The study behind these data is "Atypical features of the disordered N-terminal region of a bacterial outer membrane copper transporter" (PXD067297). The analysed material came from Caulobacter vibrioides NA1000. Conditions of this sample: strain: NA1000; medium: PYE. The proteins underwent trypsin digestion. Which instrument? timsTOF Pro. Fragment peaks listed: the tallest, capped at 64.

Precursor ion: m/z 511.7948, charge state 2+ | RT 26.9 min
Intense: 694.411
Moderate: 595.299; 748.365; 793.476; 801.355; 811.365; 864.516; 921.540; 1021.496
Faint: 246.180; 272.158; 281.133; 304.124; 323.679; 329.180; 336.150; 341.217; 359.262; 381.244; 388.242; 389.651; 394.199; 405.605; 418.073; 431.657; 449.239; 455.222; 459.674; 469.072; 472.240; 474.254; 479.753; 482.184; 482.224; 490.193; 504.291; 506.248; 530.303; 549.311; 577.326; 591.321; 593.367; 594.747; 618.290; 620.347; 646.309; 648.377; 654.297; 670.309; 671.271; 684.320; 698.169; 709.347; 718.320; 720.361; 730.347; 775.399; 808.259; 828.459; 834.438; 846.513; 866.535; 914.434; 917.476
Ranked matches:
1. TGAVTYAIVK (99%)
PTMs: none
Theoretical neutral mass: 1021.5808 Da
Explained intensity: 45%
Protein match: Lipid-A-disaccharide synthase (lpxB, A0A0H3C7X4)
Position in protein: 299-308
Neutral mass: 1021.575 Da
Order taken from the database: Y6-A7, V9-K10
Annotation: y(2) at 246.180, int(AVT) at 272.158, b(4) at 329.180, y(3) at 359.262, y(7)-H2O++ at 388.242, int(TYAI) at 449.239, y(5) at 593.367, b(7)-H2O at 646.309, y(6) at 694.411, y(7) at 793.476, y(8)-H2O at 846.513, y(8) at 864.516, y(9) at 921.540